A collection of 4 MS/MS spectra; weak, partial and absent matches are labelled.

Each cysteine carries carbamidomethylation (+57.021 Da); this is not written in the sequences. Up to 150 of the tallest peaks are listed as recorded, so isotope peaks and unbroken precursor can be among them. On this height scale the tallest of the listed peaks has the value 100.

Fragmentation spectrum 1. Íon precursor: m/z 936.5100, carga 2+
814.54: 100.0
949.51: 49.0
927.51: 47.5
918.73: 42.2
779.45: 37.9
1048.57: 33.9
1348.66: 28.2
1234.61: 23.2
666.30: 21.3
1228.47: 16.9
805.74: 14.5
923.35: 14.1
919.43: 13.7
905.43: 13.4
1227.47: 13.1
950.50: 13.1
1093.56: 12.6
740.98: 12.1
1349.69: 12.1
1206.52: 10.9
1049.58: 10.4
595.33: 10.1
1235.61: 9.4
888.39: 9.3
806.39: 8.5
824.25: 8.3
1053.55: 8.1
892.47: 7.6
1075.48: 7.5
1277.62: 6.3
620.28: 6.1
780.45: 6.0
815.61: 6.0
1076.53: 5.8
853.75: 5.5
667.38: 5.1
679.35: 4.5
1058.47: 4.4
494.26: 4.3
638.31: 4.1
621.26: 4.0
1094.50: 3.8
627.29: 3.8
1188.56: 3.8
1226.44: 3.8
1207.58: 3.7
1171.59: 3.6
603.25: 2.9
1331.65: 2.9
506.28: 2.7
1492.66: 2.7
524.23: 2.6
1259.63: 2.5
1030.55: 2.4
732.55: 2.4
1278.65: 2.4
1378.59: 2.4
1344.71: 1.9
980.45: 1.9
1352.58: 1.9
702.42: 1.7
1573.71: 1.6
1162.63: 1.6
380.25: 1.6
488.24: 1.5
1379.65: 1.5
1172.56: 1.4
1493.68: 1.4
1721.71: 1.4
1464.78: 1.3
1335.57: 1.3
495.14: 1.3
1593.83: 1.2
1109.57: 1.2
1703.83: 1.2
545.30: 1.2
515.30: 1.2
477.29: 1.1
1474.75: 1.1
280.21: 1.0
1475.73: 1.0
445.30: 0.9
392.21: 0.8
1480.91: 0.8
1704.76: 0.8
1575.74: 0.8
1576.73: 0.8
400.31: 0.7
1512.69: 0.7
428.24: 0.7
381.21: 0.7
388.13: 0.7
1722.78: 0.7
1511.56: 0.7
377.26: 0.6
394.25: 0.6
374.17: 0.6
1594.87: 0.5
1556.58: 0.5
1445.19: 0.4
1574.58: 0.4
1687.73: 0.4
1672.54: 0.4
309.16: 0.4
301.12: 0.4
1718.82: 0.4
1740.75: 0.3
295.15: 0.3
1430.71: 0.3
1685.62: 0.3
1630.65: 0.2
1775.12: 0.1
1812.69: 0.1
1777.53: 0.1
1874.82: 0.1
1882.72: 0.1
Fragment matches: {"494.26": "y_4+", "595.33": "y_5+ +T", "666.30": "y_6+ +A", "779.45": "y_7+ +L", "892.47": "y_8+ +I", "949.51": "y_9+ +G", "1048.57": "y_10+ +V", "1234.61": "y_11+ +W", "1348.66": "y_12+ +N", "740.98": "y_13++ +K(+4)", "814.54": "y_14++ +F", "524.23": "b_4+", "638.31": "b_5+ +N", "824.25": "b_6+ +W", "923.35": "b_7+ +V", "1093.56": "b_9+ +GI", "1206.52": "b_10+ +L", "1277.62": "b_11+ +A", "1378.59": "b_12+ +T", "1492.66": "b_13+ +N", "1030.55": "y_10-H2O+", "1331.65": "y_12-NH3+", "506.28": "b_4-H2O+", "620.28": "b_5-H2O+", "806.39": "b_6-H2O+", "905.43": "b_7-H2O+", "1075.48": "b_9-H2O+", "1188.56": "b_10-H2O+", "1259.63": "b_11-H2O+", "927.51": "parent-H2O++", "495.14": "y_4+ M+1", "667.38": "y_6+ M+1", "780.45": "y_7+ M+1", "950.50": "y_9+ M+1", "1049.58": "y_10+ M+1", "1094.50": "b_9+ M+1", "1207.58": "b_10+ M+1", "1235.61": "y_11+ M+1", "1278.65": "b_11+ M+1", "1349.69": "y_12+ M+1", "1379.65": "b_12+ M+1", "1493.68": "b_13+ M+1"}
Sequences that fit:
1. EDFK(+4)NWVGILATNTQK(+4) [0.99]
Molecular formula: C84H122[2H]8N22O26; Precursor mass error: +1.4 ppm; Explained intensity: 73%; Bond coverage: 12 of 15

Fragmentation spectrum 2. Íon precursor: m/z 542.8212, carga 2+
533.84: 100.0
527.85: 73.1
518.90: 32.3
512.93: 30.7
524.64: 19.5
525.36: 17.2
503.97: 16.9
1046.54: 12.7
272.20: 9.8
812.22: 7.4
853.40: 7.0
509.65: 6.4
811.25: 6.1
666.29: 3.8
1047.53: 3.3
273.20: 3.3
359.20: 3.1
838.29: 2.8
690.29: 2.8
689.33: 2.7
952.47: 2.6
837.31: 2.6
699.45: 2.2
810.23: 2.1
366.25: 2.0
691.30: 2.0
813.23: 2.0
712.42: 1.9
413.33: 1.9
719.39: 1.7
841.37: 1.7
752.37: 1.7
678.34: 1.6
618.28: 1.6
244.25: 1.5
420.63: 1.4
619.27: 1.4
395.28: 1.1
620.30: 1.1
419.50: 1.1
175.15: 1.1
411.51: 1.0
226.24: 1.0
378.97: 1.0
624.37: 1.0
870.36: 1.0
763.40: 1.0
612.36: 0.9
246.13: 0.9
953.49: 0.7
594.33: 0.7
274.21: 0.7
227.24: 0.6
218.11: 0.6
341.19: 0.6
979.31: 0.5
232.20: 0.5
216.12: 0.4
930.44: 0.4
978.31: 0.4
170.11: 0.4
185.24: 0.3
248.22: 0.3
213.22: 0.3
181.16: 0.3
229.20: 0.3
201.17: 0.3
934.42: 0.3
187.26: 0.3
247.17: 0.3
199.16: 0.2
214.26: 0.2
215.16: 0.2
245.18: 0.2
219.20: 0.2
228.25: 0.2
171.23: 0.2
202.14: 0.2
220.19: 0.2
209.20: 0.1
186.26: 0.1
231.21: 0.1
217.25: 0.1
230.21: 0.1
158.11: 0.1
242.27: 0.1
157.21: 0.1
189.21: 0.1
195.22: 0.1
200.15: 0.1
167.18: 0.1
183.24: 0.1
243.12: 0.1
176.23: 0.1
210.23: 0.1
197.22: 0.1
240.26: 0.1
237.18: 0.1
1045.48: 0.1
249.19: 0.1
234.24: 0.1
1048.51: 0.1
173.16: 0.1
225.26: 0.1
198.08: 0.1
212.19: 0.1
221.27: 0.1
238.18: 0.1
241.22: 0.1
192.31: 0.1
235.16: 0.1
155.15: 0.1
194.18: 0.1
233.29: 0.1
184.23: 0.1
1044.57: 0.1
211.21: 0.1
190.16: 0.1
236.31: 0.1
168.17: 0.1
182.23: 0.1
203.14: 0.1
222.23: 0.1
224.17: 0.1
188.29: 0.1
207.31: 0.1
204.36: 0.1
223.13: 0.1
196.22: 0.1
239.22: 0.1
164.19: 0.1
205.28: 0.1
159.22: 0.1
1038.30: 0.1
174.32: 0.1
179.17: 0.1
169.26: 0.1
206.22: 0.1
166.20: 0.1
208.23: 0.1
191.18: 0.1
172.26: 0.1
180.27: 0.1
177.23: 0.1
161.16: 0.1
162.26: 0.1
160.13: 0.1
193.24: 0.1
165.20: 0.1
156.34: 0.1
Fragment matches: {"366.25": "y_3+ +ANR(+6)", "853.40": "y_8+", "952.47": "y_9+ +V", "533.84": "parent-H2O++", "953.49": "y_9+ M+1"}
Sequences that fit:
1. K(+4)VTGTLDANR(+6) [0.55]

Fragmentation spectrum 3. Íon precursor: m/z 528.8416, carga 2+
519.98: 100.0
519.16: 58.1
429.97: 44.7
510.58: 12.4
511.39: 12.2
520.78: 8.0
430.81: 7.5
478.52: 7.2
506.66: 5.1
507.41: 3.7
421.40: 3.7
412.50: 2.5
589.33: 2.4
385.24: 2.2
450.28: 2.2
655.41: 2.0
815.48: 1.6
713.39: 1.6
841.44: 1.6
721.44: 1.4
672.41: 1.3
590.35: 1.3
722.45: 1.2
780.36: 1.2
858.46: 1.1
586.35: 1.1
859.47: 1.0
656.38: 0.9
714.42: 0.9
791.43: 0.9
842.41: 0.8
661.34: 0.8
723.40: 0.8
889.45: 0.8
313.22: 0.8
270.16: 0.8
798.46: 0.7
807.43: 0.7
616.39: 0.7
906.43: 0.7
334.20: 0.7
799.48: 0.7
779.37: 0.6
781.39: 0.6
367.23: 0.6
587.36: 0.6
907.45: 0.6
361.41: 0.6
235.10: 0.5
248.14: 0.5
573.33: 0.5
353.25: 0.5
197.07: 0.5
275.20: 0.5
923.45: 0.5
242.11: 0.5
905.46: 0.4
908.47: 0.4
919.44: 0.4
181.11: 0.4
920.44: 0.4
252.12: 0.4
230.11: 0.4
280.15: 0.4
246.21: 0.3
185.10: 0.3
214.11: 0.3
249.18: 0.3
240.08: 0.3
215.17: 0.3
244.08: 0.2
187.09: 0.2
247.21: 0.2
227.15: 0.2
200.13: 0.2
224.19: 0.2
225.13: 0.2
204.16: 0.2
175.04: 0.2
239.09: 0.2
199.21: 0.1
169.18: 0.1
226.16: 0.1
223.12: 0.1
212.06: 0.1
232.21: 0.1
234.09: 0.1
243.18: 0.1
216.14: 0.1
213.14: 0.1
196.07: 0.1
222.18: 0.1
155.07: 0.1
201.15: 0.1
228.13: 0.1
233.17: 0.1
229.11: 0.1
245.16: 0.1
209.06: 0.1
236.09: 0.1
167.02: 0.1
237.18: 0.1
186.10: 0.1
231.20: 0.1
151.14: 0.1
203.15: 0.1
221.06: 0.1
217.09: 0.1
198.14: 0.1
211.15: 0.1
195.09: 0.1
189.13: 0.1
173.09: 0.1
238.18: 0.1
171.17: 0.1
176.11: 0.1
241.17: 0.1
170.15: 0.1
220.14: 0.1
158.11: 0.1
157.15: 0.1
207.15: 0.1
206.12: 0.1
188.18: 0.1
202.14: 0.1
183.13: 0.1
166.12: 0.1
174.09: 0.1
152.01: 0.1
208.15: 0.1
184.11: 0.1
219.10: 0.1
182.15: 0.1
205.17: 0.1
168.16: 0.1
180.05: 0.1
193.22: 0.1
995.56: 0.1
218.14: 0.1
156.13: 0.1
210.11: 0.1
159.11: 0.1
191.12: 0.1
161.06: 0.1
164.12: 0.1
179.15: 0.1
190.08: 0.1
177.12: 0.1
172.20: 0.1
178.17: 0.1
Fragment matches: none made
Sequences that fit: no confident match

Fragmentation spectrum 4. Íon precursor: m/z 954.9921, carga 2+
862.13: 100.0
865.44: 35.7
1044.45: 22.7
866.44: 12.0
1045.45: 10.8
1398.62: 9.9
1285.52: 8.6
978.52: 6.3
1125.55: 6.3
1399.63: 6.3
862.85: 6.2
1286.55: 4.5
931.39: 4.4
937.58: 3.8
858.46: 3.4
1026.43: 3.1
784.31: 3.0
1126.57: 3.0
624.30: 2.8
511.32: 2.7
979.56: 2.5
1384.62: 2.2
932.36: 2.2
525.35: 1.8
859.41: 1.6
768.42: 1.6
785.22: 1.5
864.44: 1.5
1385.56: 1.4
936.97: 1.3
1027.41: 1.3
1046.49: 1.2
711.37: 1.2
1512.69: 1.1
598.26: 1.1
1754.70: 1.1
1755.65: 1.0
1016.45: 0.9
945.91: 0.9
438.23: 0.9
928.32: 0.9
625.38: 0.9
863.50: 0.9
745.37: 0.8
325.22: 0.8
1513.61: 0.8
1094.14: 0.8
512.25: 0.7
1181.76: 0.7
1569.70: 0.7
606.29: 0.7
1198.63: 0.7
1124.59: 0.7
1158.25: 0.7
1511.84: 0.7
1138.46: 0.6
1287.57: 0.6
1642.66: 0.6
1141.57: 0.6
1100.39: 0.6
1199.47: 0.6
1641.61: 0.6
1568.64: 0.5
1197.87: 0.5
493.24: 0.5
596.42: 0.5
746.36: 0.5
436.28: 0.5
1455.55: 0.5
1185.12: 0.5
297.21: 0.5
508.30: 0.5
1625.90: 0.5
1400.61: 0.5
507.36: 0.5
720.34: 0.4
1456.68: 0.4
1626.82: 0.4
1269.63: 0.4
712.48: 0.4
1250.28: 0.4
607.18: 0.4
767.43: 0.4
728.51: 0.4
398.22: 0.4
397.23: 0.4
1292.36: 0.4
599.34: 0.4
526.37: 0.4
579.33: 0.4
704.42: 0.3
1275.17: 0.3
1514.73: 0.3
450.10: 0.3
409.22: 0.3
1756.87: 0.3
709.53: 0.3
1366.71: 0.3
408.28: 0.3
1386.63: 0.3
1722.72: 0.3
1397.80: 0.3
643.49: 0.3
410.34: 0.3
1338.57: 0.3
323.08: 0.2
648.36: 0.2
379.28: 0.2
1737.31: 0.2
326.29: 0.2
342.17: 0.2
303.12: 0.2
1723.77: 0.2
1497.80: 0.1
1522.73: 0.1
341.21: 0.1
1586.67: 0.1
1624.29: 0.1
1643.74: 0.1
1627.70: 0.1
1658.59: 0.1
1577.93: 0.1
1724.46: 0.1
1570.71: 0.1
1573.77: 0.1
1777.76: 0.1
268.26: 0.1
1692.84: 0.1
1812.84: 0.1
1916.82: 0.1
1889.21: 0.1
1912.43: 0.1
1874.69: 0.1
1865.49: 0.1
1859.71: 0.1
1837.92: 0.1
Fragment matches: {"865.44": "y_7+", "978.52": "y_8+ +L", "1125.55": "y_9+ +F", "1285.52": "y_10+ +C", "1398.62": "y_11+ +L", "862.13": "y_15++", "511.32": "b_6+", "624.30": "b_7+ +L", "784.31": "b_8+ +C", "931.39": "b_9+ +F", "1044.45": "b_10+ +L", "1384.62": "b_13+ +PGW", "1026.43": "b_10-H2O+", "512.25": "b_6+ M+1", "625.38": "b_7+ M+1", "785.22": "b_8+ M+1", "866.44": "y_7+ M+1", "932.36": "b_9+ M+1", "979.56": "y_8+ M+1", "1027.41": "b_10-H2O+ M+1", "1045.45": "b_10+ M+1", "1126.57": "y_9+ M+1", "1286.55": "y_10+ M+1", "1385.56": "b_13+ M+1", "1399.63": "y_11+ M+1"}
Sequences that fit:
1. GEPGGILCFLPGWQEIK(+8) [0.99]
Molecular formula: C82[13C]6H133N19[15N]2O24S; Precursor mass error: +0.1 ppm; Explained intensity: 80%; Bond coverage: 7 of 16

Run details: The sample derives from Homo sapiens. The study searches for cellular proteins that bind the interferon-induced antiviral protein MX2 in human 293T cells. Tagged MX2, MX1, the MX2 R11-13A mutant, GFP or GFP fused to the MX2 amino-terminal domain, or empty vector were over-expressed in cells labelled by 3-plex SILAC, affinity purified, pooled and compared by binding protein ratios. SILAC-labelled 293T cells transfected with tagged constructs; streptavidin affinity purification; pooled samples on SDS-PAGE, in-gel trypsin digestion; nanoLC C18 reversed phase, Orbitrap Velos Pro, data-dependent Top20 CID. Proteins were cut into peptides with trypsin. The mass spectrometer used for acquisition was LTQ Orbitrap Velos. Fragment m/z values are accurate only to about 0.5.